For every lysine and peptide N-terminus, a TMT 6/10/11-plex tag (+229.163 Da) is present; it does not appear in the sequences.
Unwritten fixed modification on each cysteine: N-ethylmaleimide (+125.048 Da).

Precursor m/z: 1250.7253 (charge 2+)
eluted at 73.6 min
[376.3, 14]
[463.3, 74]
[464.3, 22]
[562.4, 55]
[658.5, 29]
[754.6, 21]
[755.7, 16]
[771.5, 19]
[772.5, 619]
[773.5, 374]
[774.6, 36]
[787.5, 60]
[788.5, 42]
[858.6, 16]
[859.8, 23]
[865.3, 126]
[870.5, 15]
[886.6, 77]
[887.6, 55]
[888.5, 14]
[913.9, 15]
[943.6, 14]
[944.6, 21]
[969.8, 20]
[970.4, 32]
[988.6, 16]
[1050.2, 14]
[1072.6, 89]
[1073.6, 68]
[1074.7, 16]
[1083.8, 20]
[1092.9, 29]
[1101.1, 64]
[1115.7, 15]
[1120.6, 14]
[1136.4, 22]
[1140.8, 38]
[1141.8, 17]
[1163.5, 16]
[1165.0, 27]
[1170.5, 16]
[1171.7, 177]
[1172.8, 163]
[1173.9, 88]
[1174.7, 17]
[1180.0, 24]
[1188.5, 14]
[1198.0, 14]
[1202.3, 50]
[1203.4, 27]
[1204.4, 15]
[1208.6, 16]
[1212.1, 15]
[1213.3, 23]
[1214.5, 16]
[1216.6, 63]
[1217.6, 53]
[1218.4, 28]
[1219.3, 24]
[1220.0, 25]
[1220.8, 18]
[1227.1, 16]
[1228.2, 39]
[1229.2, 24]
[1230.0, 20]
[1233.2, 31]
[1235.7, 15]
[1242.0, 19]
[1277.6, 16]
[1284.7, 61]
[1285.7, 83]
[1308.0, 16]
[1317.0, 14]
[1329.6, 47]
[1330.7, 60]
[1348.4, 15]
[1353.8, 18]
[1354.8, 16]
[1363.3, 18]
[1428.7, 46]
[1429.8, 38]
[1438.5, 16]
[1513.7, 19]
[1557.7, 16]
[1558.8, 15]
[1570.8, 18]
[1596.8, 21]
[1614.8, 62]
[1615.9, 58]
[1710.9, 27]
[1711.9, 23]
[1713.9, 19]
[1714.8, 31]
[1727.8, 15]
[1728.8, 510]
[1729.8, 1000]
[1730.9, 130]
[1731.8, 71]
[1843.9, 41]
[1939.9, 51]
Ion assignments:
772.5 → y5
1728.8 → b11
773.5 → y5 iso1
1171.7 → b7
1172.8 → b7 iso1
865.3 → b11^2
1072.6 → b6
886.6 → b4
463.3 → y2
1073.6 → b6 iso1
1216.6 → y8
1614.8 → y12
1284.7 → b8
787.5 → b3
1615.9 → y12 iso1
562.4 → y3
1217.6 → y8 iso1
1329.6 → y9
1428.7 → y10
1429.8 → y10 iso1
1710.9 → b11-H2O
464.3 → y2 iso1
754.6 → y5-H2O
Proposed sequence: AKEVGEVLCTDPLVSK - 99%
Molecular formula: C103[13C]12H193N22[15N]3O33S
Monoisotopic mass: 2499.4227 Da
Share of listed intensity explained: 49%
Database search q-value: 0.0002
Organism: Mus musculus
Precursor neutral mass: 2499.436 Da
Order not fixed by the main ion series: A1-E3, G5-E6, C9-D11, P12-L13, S15-K16

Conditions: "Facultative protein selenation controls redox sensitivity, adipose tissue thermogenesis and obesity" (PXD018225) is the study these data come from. Sample from Mus musculus. The protein sample was treated with trypsin for digestion. Fragmentation by CID; spectra measured on LTQ Orbitrap Velos. Fragment tolerance: 0.5 m/z.